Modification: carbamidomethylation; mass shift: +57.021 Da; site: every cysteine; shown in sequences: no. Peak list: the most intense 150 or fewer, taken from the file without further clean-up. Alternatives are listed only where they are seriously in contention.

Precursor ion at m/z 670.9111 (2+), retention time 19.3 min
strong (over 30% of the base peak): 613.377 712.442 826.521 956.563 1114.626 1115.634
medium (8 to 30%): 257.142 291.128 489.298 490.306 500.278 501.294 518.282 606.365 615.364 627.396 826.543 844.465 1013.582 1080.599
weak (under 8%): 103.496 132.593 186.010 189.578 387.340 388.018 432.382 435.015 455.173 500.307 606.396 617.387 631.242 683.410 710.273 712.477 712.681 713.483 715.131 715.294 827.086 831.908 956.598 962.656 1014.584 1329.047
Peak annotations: 500.278 (y4); 613.377 (y5 +I); 712.442 (y6 +V); 956.563 (y8 +ML); 1013.582 (y9 +G); 1114.626 (y10 +T); 1014.584 (y9 isotope); 1115.634 (y10 isotope)
Peptide candidates:
  LLTGMLVIPEVR - 0.99
Molecular formula: C61H109N15O16S | Monoisotopic mass: 1339.7897 Da | Cleavages seen: 6 of 11 | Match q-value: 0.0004 | Residues the ladder does not order: M5-L6, P9-R12

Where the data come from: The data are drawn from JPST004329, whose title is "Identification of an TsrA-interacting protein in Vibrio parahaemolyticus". Conditions of this sample: organism: Vibrio parahaemolyticus; strain: RIMD2210633. Proteolysis was carried out with trypsin.